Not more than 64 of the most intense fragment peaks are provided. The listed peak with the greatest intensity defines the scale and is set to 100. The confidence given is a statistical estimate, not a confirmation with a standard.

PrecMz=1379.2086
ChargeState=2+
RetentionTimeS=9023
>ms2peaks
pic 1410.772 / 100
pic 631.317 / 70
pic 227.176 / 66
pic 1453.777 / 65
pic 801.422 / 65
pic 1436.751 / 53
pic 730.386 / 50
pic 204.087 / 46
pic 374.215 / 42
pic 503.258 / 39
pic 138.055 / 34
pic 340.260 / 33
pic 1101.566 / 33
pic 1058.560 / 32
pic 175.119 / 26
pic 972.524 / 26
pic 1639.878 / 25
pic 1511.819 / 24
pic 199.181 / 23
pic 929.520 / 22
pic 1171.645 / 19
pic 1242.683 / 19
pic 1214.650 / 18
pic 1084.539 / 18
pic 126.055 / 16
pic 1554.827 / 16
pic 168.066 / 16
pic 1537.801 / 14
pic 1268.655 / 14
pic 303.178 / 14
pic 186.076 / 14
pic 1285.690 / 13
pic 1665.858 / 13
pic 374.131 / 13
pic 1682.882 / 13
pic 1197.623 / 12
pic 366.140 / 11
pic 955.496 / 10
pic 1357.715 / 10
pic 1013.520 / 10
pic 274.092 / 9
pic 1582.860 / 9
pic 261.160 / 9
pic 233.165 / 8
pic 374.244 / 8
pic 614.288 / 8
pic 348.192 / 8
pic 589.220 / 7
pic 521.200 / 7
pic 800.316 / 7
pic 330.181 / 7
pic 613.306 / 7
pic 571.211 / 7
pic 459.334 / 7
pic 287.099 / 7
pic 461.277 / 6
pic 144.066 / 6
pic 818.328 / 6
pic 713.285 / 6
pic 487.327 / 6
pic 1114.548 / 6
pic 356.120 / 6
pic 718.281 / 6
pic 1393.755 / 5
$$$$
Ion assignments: no ion series assigned
Likeliest peptide: no peptide assigned

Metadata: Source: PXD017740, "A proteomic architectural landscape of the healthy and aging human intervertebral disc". Species of origin: Homo sapiens. enzyme=trypsin. Data were collected with HCD fragmentation on Orbitrap Fusion Lumos.